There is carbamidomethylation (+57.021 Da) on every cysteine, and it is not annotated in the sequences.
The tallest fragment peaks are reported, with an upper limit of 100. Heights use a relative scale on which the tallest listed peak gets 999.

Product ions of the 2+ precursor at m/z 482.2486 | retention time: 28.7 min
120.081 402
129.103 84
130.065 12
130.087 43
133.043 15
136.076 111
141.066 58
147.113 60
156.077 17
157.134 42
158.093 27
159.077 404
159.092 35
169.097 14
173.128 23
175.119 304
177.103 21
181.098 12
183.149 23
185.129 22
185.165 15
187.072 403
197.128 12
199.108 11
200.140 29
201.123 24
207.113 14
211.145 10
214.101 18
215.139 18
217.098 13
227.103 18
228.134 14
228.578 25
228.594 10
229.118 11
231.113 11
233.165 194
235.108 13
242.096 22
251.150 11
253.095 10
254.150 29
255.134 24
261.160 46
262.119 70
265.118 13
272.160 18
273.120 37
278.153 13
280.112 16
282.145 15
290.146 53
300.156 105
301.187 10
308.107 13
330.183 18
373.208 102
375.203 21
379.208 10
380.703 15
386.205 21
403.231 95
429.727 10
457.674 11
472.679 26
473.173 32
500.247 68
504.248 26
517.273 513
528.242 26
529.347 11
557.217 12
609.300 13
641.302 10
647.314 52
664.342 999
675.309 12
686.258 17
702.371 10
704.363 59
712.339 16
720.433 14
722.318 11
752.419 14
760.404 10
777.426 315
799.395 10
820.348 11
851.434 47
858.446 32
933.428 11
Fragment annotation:
175.119: y1
290.146: y2
403.231: y3
517.273: y4
664.342: y5
777.426: y6
187.072: b2
300.156: b3
158.093: y1-NH3
273.120: y2-NH3
386.205: y3-NH3
500.247: y4-NH3
647.314: y5-NH3
760.404: y6-NH3
380.703: y6-NH3²⁺
282.145: b3-H2O
159.077: a2
272.160: a3
157.134: int. AL-CO
185.129: int. AL
200.140: int. NI-CO
201.123: int. ID-CO
228.134: int. NI
229.118: int. ID
233.165: int. LF-CO
261.160: int. LF
262.119: int. FN
375.203: int. LFN
120.081: F immonium
Call: DALFNIDR
Assignment confidence: very strong, 99%
Could also be: none
PTMs: none | Elemental formula: C42H66N12O14 | Theoretical neutral mass: 962.4821 Da | Precursor error: +0.5 ppm | Matched intensity: 75% | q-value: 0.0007 | Taxon: Homo sapiens | Order taken from the database: D1-A2

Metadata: Sample origin: Homo sapiens. The study characterises the protein content of stress granules in a neural human cell model carrying wild-type FUS or the ALS-linked FUS P525L mutant. Stress granules induced by arsenite were immunoprecipitated through GFP-tagged G3BP1, with beads-only controls, in triplicate. Conditions of this sample: material: stress granule immunoprecipitate; genotype: FUS P525L; treatment: anti-GFP pull-down (GFP-G3BP1); stress: sodium arsenite 0.5 mM. The proteins had been digested by trypsin. Note that the data were acquired on Orbitrap Exploris 480 with HCD fragmentation.